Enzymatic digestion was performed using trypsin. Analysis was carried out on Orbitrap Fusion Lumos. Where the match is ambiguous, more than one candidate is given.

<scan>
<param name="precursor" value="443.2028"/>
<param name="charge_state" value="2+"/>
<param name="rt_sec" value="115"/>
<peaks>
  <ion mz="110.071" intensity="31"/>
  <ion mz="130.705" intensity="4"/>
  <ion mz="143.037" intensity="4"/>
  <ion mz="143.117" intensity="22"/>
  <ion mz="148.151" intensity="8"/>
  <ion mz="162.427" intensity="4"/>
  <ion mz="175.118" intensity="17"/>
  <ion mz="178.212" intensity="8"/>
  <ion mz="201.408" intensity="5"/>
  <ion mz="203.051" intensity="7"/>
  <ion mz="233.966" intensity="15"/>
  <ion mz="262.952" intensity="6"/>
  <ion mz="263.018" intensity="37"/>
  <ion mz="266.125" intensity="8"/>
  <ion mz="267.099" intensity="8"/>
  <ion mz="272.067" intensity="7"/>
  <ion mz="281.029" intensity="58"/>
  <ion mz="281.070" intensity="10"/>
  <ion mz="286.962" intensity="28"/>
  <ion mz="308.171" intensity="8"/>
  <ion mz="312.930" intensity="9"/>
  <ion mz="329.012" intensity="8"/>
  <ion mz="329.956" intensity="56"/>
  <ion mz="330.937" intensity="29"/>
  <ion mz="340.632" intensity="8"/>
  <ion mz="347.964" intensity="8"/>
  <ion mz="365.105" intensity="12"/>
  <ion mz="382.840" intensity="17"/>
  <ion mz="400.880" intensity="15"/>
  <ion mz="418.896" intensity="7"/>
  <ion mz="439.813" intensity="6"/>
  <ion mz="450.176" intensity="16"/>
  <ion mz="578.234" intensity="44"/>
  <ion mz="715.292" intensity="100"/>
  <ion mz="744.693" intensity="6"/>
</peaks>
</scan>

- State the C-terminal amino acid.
  Arginine, R.

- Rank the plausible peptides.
  1) AVHQC(+57.02)DR (confidence 95%)

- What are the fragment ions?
  110.071 → imm(H)
143.117 → a2
175.118 → y1
308.171 → b3
450.176 → y3
578.234 → y4
715.292 → y5

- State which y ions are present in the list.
  y1, y3, y4 and y5.